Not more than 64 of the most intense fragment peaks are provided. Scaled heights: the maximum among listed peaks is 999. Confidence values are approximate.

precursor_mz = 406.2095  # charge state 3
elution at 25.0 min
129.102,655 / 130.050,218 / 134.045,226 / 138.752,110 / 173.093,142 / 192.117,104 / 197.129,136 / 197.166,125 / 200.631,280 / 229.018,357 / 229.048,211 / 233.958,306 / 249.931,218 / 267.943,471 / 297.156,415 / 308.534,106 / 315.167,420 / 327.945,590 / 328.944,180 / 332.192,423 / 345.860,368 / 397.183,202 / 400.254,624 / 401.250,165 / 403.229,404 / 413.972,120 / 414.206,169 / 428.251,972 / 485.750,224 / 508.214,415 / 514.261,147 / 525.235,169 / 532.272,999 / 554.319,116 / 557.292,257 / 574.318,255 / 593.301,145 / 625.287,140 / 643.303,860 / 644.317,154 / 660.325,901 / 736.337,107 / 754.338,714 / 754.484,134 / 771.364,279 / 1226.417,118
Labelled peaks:
mz,ion
134.045,y1 +D
403.229,y3 +RL
532.272,y4 +E
660.325,y5 +Q
315.167,b3 +KGE
428.251,b4 +I
557.292,b5 +E
485.750,b8(2+) +QER
514.261,y4-18
643.303,y5-17
771.364,y6-18
297.156,b3-18
400.254,a4
414.206,internal QER
ID: KGEIEQERLD
Conf.: uncertain, 50%
Other possibilities: KGEIEQERID [uncertain, 50%]
I/L variants: identical fragment masses.
Neutral mass: 1215.607 Da

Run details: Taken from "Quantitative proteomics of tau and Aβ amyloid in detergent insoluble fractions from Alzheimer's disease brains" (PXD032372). Species of origin: Homo sapiens. The sample: material: frontal cortex; clinical group: Alzheimer's disease. Digestion of the proteins employed Lys-N. Spectra were recorded on Orbitrap Eclipse using HCD fragmentation.